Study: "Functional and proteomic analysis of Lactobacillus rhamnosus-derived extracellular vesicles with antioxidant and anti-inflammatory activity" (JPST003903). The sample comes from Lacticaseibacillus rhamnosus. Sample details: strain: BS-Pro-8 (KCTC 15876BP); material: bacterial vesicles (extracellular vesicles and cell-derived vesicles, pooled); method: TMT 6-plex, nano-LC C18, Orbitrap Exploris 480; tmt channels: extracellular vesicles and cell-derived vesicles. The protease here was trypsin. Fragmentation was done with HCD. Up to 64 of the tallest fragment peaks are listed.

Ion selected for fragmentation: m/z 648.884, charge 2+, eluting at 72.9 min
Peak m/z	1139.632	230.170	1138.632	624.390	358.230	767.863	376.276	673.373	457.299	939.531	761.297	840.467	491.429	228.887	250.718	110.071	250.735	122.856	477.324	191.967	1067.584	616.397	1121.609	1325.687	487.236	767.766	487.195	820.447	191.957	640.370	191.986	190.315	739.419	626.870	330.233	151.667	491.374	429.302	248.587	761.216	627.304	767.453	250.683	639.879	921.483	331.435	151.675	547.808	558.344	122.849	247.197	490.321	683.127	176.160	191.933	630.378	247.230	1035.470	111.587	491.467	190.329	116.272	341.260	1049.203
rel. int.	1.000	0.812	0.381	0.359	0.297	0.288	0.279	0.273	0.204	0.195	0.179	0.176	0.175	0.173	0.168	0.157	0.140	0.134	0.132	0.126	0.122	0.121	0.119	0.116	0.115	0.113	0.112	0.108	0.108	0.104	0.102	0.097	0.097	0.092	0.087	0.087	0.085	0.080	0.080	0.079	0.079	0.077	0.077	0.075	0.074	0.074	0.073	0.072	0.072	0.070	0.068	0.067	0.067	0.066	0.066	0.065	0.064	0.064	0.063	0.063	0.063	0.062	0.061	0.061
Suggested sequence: [TMT6plex]-QVTDFTK[TMT6plex]
Probability correct: 99%
Molecular formula: C53[13C]8H99N11[15N]2O17
Bond coverage: 6 of 6
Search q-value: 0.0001
Precursor neutral mass: 1295.753 Da
What each peak is: y1 (376.276), y2 (477.324), y3 (624.390), y4 (739.419), y5 (840.467), y6 (939.531), b1 (358.230), b2 (457.299), b3 (558.344), b4 (673.373), b5 (820.447), b6 (921.483), a1 (330.233), a2 (429.302), precursor-H2O²⁺ (639.879), precursor-NH3²⁺ (640.370), cleaved tag (230.170)